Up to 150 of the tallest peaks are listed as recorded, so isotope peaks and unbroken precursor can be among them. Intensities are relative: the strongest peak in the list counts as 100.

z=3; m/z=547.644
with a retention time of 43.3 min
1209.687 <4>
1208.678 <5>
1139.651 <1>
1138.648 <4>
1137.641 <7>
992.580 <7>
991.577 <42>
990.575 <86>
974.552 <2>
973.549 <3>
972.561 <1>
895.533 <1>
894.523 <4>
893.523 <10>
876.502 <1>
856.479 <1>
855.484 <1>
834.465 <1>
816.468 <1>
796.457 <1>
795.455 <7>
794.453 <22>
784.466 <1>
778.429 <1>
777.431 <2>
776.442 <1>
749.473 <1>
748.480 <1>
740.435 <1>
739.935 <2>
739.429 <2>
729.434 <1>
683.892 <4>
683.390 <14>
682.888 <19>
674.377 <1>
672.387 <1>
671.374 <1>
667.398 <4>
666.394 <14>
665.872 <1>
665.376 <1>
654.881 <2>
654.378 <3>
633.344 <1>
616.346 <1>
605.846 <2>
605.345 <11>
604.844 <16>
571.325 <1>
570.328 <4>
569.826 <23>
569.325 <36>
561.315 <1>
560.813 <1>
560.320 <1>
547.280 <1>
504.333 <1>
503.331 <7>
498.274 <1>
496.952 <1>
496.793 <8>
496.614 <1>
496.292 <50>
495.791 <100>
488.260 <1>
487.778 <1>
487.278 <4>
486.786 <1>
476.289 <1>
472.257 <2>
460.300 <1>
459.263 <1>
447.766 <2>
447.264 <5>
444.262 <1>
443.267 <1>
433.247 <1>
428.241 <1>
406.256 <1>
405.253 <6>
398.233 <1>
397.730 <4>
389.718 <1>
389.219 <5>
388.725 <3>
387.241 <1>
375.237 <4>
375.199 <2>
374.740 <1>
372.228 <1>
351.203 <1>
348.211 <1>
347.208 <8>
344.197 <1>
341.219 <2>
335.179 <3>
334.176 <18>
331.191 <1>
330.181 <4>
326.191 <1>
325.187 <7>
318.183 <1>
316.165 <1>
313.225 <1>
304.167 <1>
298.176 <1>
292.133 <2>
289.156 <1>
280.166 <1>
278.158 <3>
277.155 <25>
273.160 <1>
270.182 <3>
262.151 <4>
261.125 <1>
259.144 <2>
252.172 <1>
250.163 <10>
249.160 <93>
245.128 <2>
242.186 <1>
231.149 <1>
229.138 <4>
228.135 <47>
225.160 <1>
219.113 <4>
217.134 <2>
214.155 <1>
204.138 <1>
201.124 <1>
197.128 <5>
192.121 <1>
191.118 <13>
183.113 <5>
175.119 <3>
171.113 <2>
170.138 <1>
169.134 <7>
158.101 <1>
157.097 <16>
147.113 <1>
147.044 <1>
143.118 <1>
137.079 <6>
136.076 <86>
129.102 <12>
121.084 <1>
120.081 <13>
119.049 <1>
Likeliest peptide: YLGVAFPVQYKLSR - 99%
Modifications: none; Monoisotopic mass: 1639.9086 Da; Backbone bonds with an ion: 13 of 13
Ions assigned: y8^2+ at 495.791, a2 at 249.160, y8 at 990.575, immonium Y at 136.076, y8^2+ isotope at 496.292, int. VQ at 228.135, y8 isotope at 991.577, y9^2+ at 569.325, b2 at 277.155, y9^2+ isotope at 569.826, y6 at 794.453, y12^2+ at 682.888, b3 at 334.176, y10^2+ at 604.844, int. GV at 157.097, y12^2+ isotope at 683.390, y5 at 666.394, immonium F at 120.081, int. AF-CO at 191.118, int. GV-CO at 129.102, y10^2+ isotope at 605.345, y7 at 893.523, a2 isotope at 250.163, y8^2+ 2nd isotope at 496.793, y9 at 1137.641, int. PV-CO at 169.134, y8 2nd isotope at 992.580, y6 isotope at 795.455, y5-NH3^2+ at 325.187, y4 at 503.331, a4 at 405.253, immonium Y isotope at 137.079, int. PV at 197.128, y7^2+ at 447.264, y10 at 1208.678, y6-NH3^2+ at 389.219, int. LS-H2O at 183.113, y9^2+ 2nd isotope at 570.328, y7 isotope at 894.523, int. AF at 219.113, int. VQ isotope at 229.138, y5 isotope at 667.398, y9 isotope at 1138.648, y3 at 375.237, y8-NH3^2+ at 487.278, y2 at 262.151, y10 isotope at 1209.687, y12^2+ 2nd isotope at 683.892, y6^2+ at 397.730, b2 isotope at 278.158, y6-H2O^2+ at 388.725, y8-NH3 at 973.549, int. LGV at 270.182, y11^2+ at 654.378, y1 at 175.119, b3 isotope at 335.179, int. LG at 171.113, y13^2+ at 739.429, y11^2+ isotope at 654.881, y2-NH3 at 245.128, y10^2+ 2nd isotope at 605.846, y6-NH3 at 777.431, y7^2+ isotope at 447.766, int. LGVA at 341.219, b2-H2O at 259.144, y13^2+ isotope at 739.935, int. FPVQ at 472.257, y8-NH3 isotope at 974.552, y6-NH3^2+ isotope at 389.718, y9-NH3^2+ at 560.813, int. PVQYK at 616.346, y8-NH3^2+ isotope at 487.778, b3-H2O at 316.165, y6^2+ isotope at 398.233, int. AF-CO isotope at 192.121, a4 isotope at 406.256, int. PVQYKL at 729.434, y13^2+ 2nd isotope at 740.435, b4 at 433.247, int. FPV at 344.197, y4 isotope at 504.333, y9 2nd isotope at 1139.651, y9-H2O^2+ at 560.320, immonium F isotope at 121.084, int. LG-CO at 143.118, y8-H2O^2+ at 486.786, int. LS at 201.124, int. VAF at 318.183, y6 2nd isotope at 796.457, y7-NH3 at 876.502, b6-H2O at 633.344, y7 2nd isotope at 895.533, int. PV-CO isotope at 170.138, y12-NH3^2+ at 674.377, y8-H2O at 972.561, int. GV isotope at 158.101, y9-NH3^2+ isotope at 561.315, y6-H2O at 776.442, y6-NH3 isotope at 778.429, y4^2+ at 252.172, int. KL at 242.186

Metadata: Sample details: run type: standard. Fragmentation was carried out by HCD. Origin: chemical peptide synthesis.